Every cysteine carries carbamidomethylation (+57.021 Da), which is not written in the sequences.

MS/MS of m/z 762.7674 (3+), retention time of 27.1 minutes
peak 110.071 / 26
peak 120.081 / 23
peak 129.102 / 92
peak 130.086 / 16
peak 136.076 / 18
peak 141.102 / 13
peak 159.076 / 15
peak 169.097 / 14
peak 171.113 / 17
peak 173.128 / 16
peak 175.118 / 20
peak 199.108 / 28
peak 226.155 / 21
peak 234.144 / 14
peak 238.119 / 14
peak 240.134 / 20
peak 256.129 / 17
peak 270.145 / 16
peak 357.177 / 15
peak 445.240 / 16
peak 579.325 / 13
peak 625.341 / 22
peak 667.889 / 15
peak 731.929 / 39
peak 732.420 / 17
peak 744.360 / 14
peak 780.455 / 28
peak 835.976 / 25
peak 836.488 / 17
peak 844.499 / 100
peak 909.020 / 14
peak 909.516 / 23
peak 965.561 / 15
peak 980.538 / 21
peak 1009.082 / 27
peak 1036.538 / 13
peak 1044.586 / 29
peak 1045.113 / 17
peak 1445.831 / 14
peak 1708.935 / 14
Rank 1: TPASLEPKPLASPIRDRPAAAK (0.90)
Mods: none | Monoisotopic mass: 2285.2856 Da | Matched intensity: 51% | Measured neutral mass: 2285.280 Da
Labelled peaks: y16++ at 844.50; y1-H2O at 129.10; y14++ at 731.93; b2 at 199.11; y19++ at 1009.08; y17++ isotope at 909.52; internal PAA at 240.13; a2 at 171.11; internal PAS at 256.13; b3 at 270.15; y1-NH3 at 130.09; b4 at 357.18; y18++ at 965.56; y14-NH3 at 1445.83; internal PAS-H2O at 238.12; y17++ at 909.02

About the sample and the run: Recorded for this sample: run type: standard. Precursors were fragmented using HCD. Origin: chemical peptide synthesis.